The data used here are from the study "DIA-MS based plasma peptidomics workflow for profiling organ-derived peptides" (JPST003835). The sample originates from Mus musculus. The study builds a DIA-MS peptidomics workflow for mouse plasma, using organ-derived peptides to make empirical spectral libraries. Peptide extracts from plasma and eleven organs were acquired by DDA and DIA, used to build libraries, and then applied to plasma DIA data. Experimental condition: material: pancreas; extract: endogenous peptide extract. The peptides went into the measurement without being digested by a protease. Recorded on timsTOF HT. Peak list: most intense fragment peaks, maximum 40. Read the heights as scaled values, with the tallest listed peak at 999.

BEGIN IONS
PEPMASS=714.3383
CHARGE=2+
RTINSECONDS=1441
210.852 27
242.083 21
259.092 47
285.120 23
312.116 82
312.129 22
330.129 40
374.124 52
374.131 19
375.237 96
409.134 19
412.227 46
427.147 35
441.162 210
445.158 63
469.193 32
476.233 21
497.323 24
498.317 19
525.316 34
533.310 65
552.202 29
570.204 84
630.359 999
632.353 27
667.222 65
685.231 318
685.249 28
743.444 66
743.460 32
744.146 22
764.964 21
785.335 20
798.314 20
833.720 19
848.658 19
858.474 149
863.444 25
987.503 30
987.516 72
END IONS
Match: [-17.0265]-QEAEEDLPSARIS (0.99)
Chemical formula: C59H94N16O25; Mass error: +3.1 ppm; Matched intensity: 82%; Bonds covered: 7 of 12; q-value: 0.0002; Precursor neutral mass: 1426.662 Da
Fragment ions: y3 (375.237), y5 (533.310), y6 (630.359), y7 (743.444), y8 (858.474), y9 (987.516), b3 (312.116), b4 (441.162), b5 (570.204), b6 (685.231), b7 (798.314), b5-H2O (552.202), b6-H2O (667.222), int. EE (259.092), int. EAE (330.129), int. EED (374.124), int. AEED (445.158), int. PSARI (525.316)